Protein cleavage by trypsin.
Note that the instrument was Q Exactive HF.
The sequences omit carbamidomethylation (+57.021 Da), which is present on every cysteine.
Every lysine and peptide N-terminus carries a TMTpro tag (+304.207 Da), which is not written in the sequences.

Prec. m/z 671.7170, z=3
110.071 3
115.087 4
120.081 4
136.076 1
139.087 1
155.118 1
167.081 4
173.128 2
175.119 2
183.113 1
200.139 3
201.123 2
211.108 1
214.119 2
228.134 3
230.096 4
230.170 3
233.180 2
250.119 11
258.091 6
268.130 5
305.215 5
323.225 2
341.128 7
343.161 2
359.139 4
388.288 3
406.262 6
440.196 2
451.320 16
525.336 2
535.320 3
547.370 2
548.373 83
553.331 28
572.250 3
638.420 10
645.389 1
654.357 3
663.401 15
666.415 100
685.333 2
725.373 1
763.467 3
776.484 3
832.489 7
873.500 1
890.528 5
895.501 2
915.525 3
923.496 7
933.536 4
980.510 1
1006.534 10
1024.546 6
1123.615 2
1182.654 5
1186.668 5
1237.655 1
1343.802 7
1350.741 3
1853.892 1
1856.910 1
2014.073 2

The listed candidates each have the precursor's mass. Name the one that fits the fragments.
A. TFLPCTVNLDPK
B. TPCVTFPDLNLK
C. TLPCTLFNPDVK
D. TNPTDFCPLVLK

The answer is A, TFLPCTVNLDPK. Matched b and y ions per candidate: 14 for A, 2 for B, 2 for C and 3 for D.

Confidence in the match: very high
Peaks accounted for: 120.08 -> imm. F, 173.13 -> int. TV-CO, 183.11 -> int. TV-H2O, 200.14 -> int. NL-CO, 201.12 -> int. TV, 214.12 -> int. VN, 228.13 -> int. NL, 230.10 -> int. PC-CO, 258.09 -> int. PC, 305.22 -> whole tag, 341.13 -> int. PCT-H2O, 343.16 -> int. NLD, 359.14 -> int. PCT, 406.26 -> b1, 451.32 -> y1, 525.34 -> a2, 535.32 -> b2-H2O, 548.37 -> y2, 553.33 -> b2, 572.25 -> int. PCTVN, 638.42 -> a3, 645.39 -> y3-H2O, 663.40 -> y3, 666.42 -> b3, 685.33 -> int. PCTVNL, 763.47 -> b4, 776.48 -> y4, 873.50 -> y5-NH3, 890.53 -> y5, 895.50 -> a5, 923.50 -> b5, 1006.53 -> b6-H2O, 1024.55 -> b6, 1123.62 -> b7, 1237.66 -> b8, 1350.74 -> b9